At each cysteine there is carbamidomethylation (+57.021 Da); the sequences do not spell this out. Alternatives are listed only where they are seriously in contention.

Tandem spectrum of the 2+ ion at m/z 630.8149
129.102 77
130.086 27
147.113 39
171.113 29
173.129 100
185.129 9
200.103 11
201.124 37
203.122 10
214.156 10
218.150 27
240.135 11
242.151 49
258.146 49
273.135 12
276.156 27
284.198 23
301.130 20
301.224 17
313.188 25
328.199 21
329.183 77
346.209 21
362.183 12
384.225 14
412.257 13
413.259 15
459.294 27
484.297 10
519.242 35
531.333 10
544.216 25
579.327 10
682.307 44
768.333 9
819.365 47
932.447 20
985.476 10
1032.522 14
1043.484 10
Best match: SIQIHYGADEK
Estimated confidence: very strong, 99%
Other candidates: none
Theoretical neutral mass: 1259.6146 Da
Share of listed intensity explained: 66%
Cleavages seen: 7 of 10
Protein: Glycosyltransferase, group 1 family protein (HMPREF0397_0702, D5RBW7)
Location: 255-265
Taxon: Fusobacterium nucleatum
Precursor neutral mass: 1259.615 Da
Identified fragments: {"129.102": "y(1)-H2O", "130.086": "y(1)-NH3", "147.113": "y(1)", "173.129": "a(2)", "201.124": "b(2)", "214.156": "internal IQ-CO", "242.151": "internal IQ", "258.146": "y(2)-H2O", "273.135": "internal HY-CO", "276.156": "y(2)", "301.130": "internal HY", "329.183": "b(3)", "519.242": "y(5)", "579.327": "b(5)", "682.307": "y(6)", "819.365": "y(7)", "932.447": "y(8)", "985.476": "b(9)", "1043.484": "y(9)-NH3"}

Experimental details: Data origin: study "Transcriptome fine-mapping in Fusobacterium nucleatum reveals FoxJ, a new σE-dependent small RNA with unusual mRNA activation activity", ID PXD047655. The sample originates from Fusobacterium nucleatum subsp. nucleatum ATCC 23726. Sample conditions: strain: ATCC 23726; material: cells; genome: NZ_CP028109.1. Digestion was done with trypsin. Instrument used: Orbitrap Fusion. Fragmentation used: HCD.